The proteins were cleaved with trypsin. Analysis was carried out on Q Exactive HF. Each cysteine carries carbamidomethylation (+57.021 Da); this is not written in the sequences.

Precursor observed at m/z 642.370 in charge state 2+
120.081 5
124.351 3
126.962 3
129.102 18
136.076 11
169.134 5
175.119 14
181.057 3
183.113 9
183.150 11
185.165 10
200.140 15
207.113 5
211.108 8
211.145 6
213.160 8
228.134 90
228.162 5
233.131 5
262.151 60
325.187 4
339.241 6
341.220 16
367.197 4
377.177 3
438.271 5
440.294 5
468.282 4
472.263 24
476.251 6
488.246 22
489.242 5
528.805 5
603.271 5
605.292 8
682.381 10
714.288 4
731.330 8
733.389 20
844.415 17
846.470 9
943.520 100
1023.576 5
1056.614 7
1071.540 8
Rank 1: LNIPIKEVDSR [99%]
Chemical formula: C56H98N16O18 | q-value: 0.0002 | Order taken from the database: L1-N2
What each peak is:
120.081 5 unknown
124.351 3 unknown
126.962 3 unknown
129.102 18 unknown
136.076 11 unknown
169.134 5 unknown
175.119 14 y1+
181.057 3 unknown
183.113 9 unknown
183.150 11 int. IP-CO
185.165 10 unknown
200.140 15 a2+
207.113 5 unknown
211.108 8 b2-NH3+
211.145 6 int. IP
213.160 8 unknown
228.134 90 b2+
228.162 5 unknown
233.131 5 unknown
262.151 60 y2+
325.187 4 int. NIP
339.241 6 int. PIK
341.220 16 b3+
367.197 4 y6++
377.177 3 y3+
438.271 5 b4+
440.294 5 unknown
468.282 4 int. PIKE
472.263 24 y8++
476.251 6 y4+
488.246 22 unknown
489.242 5 unknown
528.805 5 y9++
603.271 5 unknown
605.292 8 y5+
682.381 10 int. PIKEVD
714.288 4 unknown
731.330 8 unknown
733.389 20 y6+
844.415 17 unknown
846.470 9 y7+
943.520 100 y8+
1023.576 5 unknown
1056.614 7 y9+
1071.540 8 unknown